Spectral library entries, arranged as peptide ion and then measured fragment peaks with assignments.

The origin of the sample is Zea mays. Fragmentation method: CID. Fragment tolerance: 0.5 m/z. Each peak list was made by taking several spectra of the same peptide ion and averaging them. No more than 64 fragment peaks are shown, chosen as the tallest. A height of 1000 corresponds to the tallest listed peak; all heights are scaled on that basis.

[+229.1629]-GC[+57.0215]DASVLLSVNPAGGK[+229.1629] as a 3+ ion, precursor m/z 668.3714
1) 607.2 1000 b10-H2O²⁺
2) 772.4 739 y6
3) 635.9 702
4) 557.8 587 b9-H2O²⁺
5) 490.4 323 y3
6) 636.6 322
7) 466.8 290 b7²⁺
8) 523.2 279 b8²⁺
9) 819.4 224 b6
10) 748.9 212
11) 932.5 206 b7
12) 566.8 195 b9²⁺
13) 607.9 161
14) 329.7 159 y5²⁺
15) 1045.5 151 b8
16) 433.3 149 y2
17) 561.4 143 y4
18) 773.5 137 y6 13C
19) 386.7 126 y6²⁺
20) 1114.6 125 b9-H2O
21) 1231.5 113
22) 722.0 100
23) 616.0 99
24) 786.0 93 b14²⁺
25) 640.5 83 y5-H2O
26) 376.4 78
27) 814.2 73
28) 757.3 69 b13²⁺
29) 727.5 66
30) 1345.7 66 b11
31) 523.9 64
32) 871.6 58 y7
33) 958.5 55 y8
34) 933.5 51 b7 13C
35) 749.6 51
36) 1046.5 48 b8 13C
37) 571.5 47
38) 1213.7 47 b10-H2O
39) 720.5 42 b5
40) 562.5 40 y4 13C
41) 818.8 40
42) 369.8 39
43) 401.2 39
44) 1115.6 36 b9-H2O 13C
45) 1346.7 35 b11 13C
46) 820.5 34 b6 13C
47) 616.9 33
48) 536.6 33
49) 593.6 33
50) 1232.6 29
51) 387.3 27
52) 491.5 27 y3 13C
53) 815.1 26
54) 230.4 26
55) 627.1 24
56) 702.5 24
57) 941.7 23
58) 501.5 23
59) 630.5 23
60) 479.6 23
61) 801.4 22 b6-H2O
62) 560.5 22
63) 489.2 22
64) 550.7 22
Match probability: 99%